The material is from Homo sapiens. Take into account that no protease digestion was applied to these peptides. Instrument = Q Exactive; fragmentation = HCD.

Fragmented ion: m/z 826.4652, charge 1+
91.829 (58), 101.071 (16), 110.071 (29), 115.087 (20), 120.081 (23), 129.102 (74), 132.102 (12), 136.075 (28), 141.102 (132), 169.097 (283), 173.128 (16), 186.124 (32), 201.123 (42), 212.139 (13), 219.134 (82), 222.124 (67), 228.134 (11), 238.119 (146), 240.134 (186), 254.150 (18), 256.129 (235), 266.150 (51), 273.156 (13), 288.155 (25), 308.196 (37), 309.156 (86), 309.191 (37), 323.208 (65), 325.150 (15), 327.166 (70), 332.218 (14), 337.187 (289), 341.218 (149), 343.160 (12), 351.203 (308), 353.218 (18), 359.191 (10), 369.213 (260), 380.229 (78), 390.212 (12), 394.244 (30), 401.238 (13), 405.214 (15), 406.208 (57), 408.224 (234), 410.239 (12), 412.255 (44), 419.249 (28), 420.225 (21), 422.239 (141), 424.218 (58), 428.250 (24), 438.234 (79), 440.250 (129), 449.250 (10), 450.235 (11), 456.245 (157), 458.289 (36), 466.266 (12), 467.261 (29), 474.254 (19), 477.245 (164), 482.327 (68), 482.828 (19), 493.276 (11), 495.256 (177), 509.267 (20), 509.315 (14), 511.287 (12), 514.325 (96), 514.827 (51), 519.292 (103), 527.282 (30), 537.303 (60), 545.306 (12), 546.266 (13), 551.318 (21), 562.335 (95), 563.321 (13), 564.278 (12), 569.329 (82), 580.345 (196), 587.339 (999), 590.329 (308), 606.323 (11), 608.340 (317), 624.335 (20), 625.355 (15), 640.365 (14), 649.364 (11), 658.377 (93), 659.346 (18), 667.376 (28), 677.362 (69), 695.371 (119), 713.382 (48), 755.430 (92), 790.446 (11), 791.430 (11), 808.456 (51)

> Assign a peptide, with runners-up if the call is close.
APAPASISL [confident, 99%]

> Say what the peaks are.
132.102: y1, 141.102: a2, 169.097: b2, 201.123: y2-H2O, 212.139: a3, 219.134: y2, 238.119: int. PAS-H2O, 240.134: b3, 256.129: int. PAS, 266.150: int. PAP, 288.155: int. SIS, 309.191: a4, 327.166: int. APAS, 332.218: y3, 337.187: b4, 359.191: int. ASIS, 369.213: int. PASI, 380.229: a5, 390.212: b5-H2O, 401.238: y4-H2O, 408.224: b5, 419.249: y4, 424.218: int. PAPAS, 456.245: int. PASIS, 467.261: a6, 477.245: b6-H2O, 495.256: b6, 537.303: int. PAPASI, 569.329: y6-H2O, 580.345: a7, 587.339: y6, 590.329: b7-H2O, 608.340: b7, 640.365: y7-H2O, 658.377: y7, 667.376: a8, 677.362: b8-H2O, 695.371: b8, 755.430: y8, 808.456: parent-H2O